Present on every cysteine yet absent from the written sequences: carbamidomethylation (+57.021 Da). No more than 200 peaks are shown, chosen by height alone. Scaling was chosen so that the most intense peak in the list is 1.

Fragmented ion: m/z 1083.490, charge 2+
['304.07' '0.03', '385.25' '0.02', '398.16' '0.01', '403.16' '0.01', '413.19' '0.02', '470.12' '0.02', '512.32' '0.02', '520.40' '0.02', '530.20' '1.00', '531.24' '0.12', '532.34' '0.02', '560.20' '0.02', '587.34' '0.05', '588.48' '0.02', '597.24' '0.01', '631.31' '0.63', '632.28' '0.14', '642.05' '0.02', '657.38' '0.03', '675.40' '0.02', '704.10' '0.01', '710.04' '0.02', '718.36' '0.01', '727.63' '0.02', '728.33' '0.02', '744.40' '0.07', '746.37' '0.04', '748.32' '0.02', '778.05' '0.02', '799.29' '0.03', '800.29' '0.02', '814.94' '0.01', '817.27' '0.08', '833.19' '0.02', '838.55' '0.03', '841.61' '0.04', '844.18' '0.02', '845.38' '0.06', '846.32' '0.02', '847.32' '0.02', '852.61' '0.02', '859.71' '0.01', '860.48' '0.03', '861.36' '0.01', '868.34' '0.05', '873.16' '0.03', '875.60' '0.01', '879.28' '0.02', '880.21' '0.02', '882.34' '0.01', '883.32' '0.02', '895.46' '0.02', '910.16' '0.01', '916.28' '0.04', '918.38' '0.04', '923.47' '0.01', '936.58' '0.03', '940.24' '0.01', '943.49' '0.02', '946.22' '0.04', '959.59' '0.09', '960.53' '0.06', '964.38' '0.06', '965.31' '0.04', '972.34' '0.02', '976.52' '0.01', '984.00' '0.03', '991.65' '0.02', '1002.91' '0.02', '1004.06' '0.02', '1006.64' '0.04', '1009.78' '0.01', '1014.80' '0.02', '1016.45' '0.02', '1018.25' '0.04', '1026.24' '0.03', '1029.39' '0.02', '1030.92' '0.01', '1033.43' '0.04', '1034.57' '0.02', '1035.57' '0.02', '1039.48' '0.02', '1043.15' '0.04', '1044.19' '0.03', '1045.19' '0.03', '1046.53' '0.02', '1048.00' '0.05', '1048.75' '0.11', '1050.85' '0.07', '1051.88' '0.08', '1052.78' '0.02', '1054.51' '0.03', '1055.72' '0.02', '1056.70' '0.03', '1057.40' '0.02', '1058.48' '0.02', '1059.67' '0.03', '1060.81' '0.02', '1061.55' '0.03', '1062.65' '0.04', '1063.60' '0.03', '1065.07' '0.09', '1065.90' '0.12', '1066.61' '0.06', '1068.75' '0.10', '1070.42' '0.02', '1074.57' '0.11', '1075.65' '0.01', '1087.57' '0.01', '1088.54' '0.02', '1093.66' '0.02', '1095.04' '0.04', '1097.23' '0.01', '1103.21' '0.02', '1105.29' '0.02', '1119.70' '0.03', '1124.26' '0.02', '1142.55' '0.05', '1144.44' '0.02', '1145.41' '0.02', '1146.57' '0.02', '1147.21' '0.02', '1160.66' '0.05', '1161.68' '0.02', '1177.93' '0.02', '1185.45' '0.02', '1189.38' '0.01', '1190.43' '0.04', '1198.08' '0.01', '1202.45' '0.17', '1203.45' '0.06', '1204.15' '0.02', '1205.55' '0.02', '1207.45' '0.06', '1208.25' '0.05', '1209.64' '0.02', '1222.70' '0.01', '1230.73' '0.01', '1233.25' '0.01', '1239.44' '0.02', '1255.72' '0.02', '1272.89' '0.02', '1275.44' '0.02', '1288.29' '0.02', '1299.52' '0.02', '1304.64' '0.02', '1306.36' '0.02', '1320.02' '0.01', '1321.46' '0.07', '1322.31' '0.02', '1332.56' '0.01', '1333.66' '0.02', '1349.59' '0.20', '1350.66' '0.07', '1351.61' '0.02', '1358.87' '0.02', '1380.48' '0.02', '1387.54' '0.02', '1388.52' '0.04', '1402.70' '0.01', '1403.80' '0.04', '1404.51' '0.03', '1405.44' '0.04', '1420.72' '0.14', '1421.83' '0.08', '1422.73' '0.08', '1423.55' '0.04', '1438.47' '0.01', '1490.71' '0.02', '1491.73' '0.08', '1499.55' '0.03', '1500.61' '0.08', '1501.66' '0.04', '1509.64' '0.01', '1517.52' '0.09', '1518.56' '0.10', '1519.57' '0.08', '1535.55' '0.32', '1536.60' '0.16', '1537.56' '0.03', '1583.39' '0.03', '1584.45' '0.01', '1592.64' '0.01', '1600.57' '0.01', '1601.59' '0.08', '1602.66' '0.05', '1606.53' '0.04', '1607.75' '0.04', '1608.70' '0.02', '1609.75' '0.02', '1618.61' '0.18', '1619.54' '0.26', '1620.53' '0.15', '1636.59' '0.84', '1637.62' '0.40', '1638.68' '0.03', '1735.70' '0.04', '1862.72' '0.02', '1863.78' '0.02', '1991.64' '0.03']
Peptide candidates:
* EMAVEDAAFNENTLTPEER	confident
Elemental formula: C90H140N24O36S
Theoretical neutral mass: 2164.9583 Da
Intensity explained: 60%
Bond coverage: 11 of 18
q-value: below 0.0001
Source protein: Toxic anion resistance protein (B2M23_10605, A0AAC9QUK8)
Position in protein: 33-51
Protein's organism: Eubacterium limosum
Explained peaks: 530.20 y4, 631.31 y5, 744.40 y6, 845.38 y7, 959.59 y8, 1202.45 y10, 1349.59 y11, 1420.72 y12, 1491.73 y13, 1735.70 y15, 560.20 b5, 817.27 b8, 964.38 b9, 1207.45 b11, 1321.46 b12, 1535.55 b14, 1636.59 b15, 1070.42 y9-H2O, 413.19 b4-H2O, 799.29 b8-H2O, 1190.43 b11-NH3, 1404.51 b13-H2O, 1405.44 b13-NH3, 1517.52 b14-H2O, 1518.56 b14-NH3, 1618.61 b15-H2O, 1619.54 b15-NH3, 1074.57 p-H2O++, 531.24 y4 iso1, 632.28 y5 iso1, 800.29 b8-H2O iso1, 846.32 y7 iso1, 960.53 y8 iso1, 965.31 b9 iso1, 1203.45 y10 iso1, 1208.25 b11 iso1, 1322.31 b12 iso1, 1350.66 y11 iso1, 1421.83 y12 iso1, 1519.57 b14-NH3 iso1, 1536.60 b14 iso1, 1620.53 b15-NH3 iso1, 1637.62 b15 iso1

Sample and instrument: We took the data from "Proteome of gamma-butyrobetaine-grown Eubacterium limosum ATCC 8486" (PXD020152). The biological material was derived from Eubacterium limosum. Cells lysed (RIPA, urea/thiourea), TCA precipitated, reduced, alkylated, trypsin digested; online 2D LC (high-pH C18 in 8 fractions, then low-pH C18) on Orbitrap Fusion, data-dependent MS/MS. The sample: strain: ATCC 8486; genome: CP019962.1; material: cells; treatment: gamma-butyrobetaine as growth substrate; dose: 50 mM; medium: defined anaerobic low salt medium. Enzymatic digestion was performed using trypsin. The mass spectrometer used for acquisition was Orbitrap Fusion. Fragments were measured at unit resolution, so match them within 0.5 m/z.